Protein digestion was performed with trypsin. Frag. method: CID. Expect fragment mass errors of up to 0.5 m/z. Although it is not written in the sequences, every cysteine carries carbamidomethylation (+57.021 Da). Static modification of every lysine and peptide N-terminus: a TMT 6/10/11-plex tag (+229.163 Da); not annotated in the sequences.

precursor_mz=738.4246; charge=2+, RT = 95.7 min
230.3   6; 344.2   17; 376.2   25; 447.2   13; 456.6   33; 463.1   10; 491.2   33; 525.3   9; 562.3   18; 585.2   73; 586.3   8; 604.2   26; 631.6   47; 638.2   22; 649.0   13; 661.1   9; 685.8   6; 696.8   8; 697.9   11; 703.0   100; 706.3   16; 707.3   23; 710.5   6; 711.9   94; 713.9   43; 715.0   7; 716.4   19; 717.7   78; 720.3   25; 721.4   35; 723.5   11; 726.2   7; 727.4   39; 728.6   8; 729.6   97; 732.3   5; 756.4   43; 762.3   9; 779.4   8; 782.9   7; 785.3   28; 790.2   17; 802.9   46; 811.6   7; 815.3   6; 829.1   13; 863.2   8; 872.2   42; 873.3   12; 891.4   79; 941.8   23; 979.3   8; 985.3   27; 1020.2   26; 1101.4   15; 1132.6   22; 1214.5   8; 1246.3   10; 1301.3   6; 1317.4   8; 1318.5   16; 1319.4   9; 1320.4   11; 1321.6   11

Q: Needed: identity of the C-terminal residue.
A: It is arginine (R).

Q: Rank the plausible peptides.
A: NFLGTEPIISR
Certainty: very strong

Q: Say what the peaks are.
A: 585.2 = y5; 713.9 = y6; 815.3 = y7; 872.2 = y8; 985.3 = y9; 1132.6 = y10; 344.2 = b1; 491.2 = b2; 604.2 = b3; 661.1 = b4; 762.3 = b5; 891.4 = b6; 1101.4 = b8; 1214.5 = b9; 463.1 = a2; 729.6 = precursor-H2O++; 715.0 = y6 isotope

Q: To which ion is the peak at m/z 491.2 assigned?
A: The identity of the m/z 491.2 peak is b2: the first 2 residues (NF), charge 1+.

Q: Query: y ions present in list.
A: y5, y6, y7, y8, y9 and y10.

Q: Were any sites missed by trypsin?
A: Count: 0.